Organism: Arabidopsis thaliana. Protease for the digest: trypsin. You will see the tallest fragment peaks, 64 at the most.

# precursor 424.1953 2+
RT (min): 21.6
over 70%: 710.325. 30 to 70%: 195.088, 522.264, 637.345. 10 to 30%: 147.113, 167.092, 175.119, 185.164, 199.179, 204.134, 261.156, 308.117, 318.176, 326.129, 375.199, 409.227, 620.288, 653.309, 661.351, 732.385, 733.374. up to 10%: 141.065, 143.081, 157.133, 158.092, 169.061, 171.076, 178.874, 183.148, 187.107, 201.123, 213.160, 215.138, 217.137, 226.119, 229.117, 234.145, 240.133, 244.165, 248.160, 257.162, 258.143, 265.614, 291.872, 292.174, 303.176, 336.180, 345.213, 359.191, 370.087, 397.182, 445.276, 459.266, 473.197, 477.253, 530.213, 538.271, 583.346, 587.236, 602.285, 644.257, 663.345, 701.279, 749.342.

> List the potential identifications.
HGMFGGGGK (confidence 90%)

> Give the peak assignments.
147.113: y(1)
204.134: y(2)
261.156: y(3)
318.176: y(4)
375.199: y(5)
522.264: y(6)
653.309: y(7)
710.325: y(8)
195.088: b(2)
326.129: b(3)
473.197: b(4)
530.213: b(5)
265.614: b(5)++
587.236: b(6)
644.257: b(7)
701.279: b(8)
187.107: y(2)-NH3
308.117: b(3)-H2O
167.092: a(2)

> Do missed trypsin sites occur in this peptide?
Zero.